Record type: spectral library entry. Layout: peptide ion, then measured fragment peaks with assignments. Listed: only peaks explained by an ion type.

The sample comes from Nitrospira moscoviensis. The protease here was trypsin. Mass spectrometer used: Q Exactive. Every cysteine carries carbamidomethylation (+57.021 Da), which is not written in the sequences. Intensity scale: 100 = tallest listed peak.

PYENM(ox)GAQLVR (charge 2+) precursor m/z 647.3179
-----
101.07|5 "imm. Q"
102.06|3 "imm. E"
136.08|29 "imm. Y"
158.09|3 "y1-NH3"
175.12|32 "y1"
233.13|100 "a2"
261.12|31 "b2"
265.12|6 "YE-CO internal"
274.19|7 "y2"
293.11|6 "YE internal"
387.27|9 "y3"
390.17|8 "b3"
407.15|3 "YEN internal"
504.21|6 "b4"
515.33|8 "y4"
586.37|5 "y5"
643.39|21 "y6"
726.43|10 "y7-CH4SO"
790.42|4 "y7"
840.47|25 "y8-CH4SO"
904.46|7 "y8"
969.51|35 "y9-CH4SO"
1033.52|13 "y9"
1132.58|18 "y10-CH4SO"
1196.56|5 "y10"
-----
How sure: 0.99

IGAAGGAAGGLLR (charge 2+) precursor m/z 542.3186
-----
86.10|100 "imm. L/I"
101.07|11 "GA-CO internal"
129.07|9 "GA internal"
143.12|7 "a2"
171.11|47 "b2"
175.12|20 "y1"
186.09|6 "AGG internal"
200.10|9 "GAA internal"
242.15|30 "b3"
257.12|9 "GAAG internal"
271.18|5 "y2-NH3"
288.20|8 "y2"
515.33|15 "y5"
586.37|16 "y6"
657.40|7 "y7"
714.42|14 "y8"
771.45|39 "y9"
842.49|14 "y10"
913.52|6 "y11"
970.55|13 "y12"
-----
How sure: 0.99